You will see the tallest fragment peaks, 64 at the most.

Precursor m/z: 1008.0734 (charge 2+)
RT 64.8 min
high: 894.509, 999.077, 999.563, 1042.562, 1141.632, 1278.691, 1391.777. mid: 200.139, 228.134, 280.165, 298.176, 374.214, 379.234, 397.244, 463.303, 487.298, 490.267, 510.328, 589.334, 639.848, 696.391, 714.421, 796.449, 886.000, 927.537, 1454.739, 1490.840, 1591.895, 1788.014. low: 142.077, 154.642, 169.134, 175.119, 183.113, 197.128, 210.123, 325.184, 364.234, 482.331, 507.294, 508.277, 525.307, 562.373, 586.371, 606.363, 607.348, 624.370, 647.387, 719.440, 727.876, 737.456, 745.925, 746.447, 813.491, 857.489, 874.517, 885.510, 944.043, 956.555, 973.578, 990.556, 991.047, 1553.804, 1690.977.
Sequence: QVPVTVLHVDNVQVIAQR
Confidence in the match: 99%
Molecular formula: C89H151N27O26; Monoisotopic mass: 2014.1324 Da; Mass error: -0.1 ppm; Matched intensity: 87%; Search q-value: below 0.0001; Protein: Large ribosomal subunit protein uL3 (rplC, A1B027); Protein positions: 23-40; Species: Paracoccus denitrificans; Precursor neutral mass: 2014.132 Da; Residues whose order the peaks leave open: A16-Q17
Fragment assignments:
y1 175.119
y3 374.214
y4 487.298
y5 586.371
y6 714.421
y7 813.491
y8 927.537
y9 1042.562
y10 1141.632
y11 1278.691
y11^2 639.848
y12 1391.777
y12^2 696.391
y13 1490.840
y13^2 745.925
y14 1591.895
y14^2 796.449
y16 1788.014
y16^2 894.509
y17^2 944.043
b2 228.134
b3 325.184
b5 525.307
b6 624.370
b7 737.456
b8 874.517
b9 973.578
y16-H2O^2 885.510
y16-NH3^2 886.000
b2-H2O 210.123
b5-H2O 507.294
b5-NH3 508.277
b6-H2O 606.363
b6-NH3 607.348
b7-H2O 719.440
b8-NH3 857.489
b9-NH3 956.555
a2 200.139
prec-H2O^2 999.077
prec-NH3^2 999.563
internal VP-CO 169.134
internal VP 197.128
internal PVT-H2O 280.165
internal PVT 298.176
internal VPVT 397.244
internal PVTVL 510.328
internal PVTVLH 647.387
Another precursor seems to contribute: LIHVVPPAVAQAGMETGVAR (2+), giving b3 364.234, b4 463.303, b5 562.373, y15 1454.739, y16 1553.804

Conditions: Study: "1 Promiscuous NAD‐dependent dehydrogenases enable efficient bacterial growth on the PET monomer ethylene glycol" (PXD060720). This sample is of Paracoccus denitrificans SD1 origin. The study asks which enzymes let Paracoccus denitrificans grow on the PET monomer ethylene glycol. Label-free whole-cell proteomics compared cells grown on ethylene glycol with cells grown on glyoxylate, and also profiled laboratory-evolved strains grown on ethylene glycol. Experimental condition: material: cells. Enzymatic digestion was performed using trypsin. The mass spectrometer used was Orbitrap Exploris 480, with HCD as the fragmentation method.